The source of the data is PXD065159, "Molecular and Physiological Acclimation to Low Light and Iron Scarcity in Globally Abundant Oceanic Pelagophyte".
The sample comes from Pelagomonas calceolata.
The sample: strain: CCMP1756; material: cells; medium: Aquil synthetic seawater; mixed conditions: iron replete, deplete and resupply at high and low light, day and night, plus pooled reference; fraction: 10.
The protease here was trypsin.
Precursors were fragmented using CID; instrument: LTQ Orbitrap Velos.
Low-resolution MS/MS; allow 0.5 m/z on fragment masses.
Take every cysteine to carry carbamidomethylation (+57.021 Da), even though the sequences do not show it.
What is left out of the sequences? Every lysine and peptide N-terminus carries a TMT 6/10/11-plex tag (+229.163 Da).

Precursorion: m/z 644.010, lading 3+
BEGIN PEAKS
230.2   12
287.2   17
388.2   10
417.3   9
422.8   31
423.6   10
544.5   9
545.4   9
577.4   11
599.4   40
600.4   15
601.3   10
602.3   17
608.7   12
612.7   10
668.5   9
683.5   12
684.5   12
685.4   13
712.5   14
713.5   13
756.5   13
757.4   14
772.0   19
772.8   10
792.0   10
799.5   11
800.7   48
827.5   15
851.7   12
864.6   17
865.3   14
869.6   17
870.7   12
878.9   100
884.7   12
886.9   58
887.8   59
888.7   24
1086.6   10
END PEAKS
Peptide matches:
  TGPGGLSSAEAAERLER [near certain, 99%]
Matched intensity: 53% | Cleavages seen: 8 of 16 | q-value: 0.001 | Observed mass: 1929.008 Da
Annotation: y3 417.3, y7^2 422.8, y15^2 772.0, y16^2 800.7, b2 388.2, b5 599.4, b6 712.5, b7 799.5, b10 1086.6, b14^2 757.4, b16^2 878.9, y5-17 685.4, y6-17 756.5, y7-17 827.5, b16-18^2 869.6, y2-17 or y4^2 287.2, y5-18 or a6 684.5, b5 iso1 600.4